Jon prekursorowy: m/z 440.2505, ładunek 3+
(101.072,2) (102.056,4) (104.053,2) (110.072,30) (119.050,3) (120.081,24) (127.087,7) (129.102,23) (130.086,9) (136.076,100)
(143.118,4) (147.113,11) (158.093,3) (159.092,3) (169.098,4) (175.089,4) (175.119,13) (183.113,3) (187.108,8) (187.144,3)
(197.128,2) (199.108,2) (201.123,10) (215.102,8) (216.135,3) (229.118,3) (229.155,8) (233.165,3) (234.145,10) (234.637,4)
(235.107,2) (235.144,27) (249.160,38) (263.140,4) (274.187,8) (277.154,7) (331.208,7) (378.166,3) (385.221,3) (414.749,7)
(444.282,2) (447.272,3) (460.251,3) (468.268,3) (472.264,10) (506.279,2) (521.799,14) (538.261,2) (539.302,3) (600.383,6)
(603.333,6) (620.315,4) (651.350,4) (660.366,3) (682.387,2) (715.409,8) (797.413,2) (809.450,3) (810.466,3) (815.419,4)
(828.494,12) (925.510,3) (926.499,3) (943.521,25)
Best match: LYVDLDRPLSK, probability 0.99
Molecular formula: C60H99N15O18
Monoisotopic mass: 1317.7293 Da
Bonds covered: 9 of 10
Neutral mass: 1317.730 Da
Labelled peaks: [(136.076, "immonium Y"), (249.160, "a2"), (235.144, "int. YV-CO"), (943.521, "y8"), (129.102, "y1-H2O"), (521.799, "y9^2"), (828.494, "y7"), (147.113, "y1"), (472.264, "y8^2"), (201.123, "int. LS"), (234.145, "y2"), (130.086, "y1-NH3"), (187.108, "int. VD-CO"), (215.102, "int. VD"), (715.409, "y6"), (277.154, "b2"), (414.749, "y7^2"), (603.333, "y10^2"), (600.383, "y5"), (263.140, "int. YV"), (229.118, "int. DL"), (925.510, "y8-H2O"), (926.499, "y8-NH3"), (378.166, "int. YVD"), (216.135, "y2-H2O"), (183.113, "int. LS-H2O"), (385.221, "int. LDR"), (444.282, "y4")]

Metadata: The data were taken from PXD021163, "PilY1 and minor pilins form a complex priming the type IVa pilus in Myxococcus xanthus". Species: Myxococcus xanthus DK 1622. Experimental condition: strain: DK1622 derivative. enzyme=trypsin. The instrument used was Q Exactive.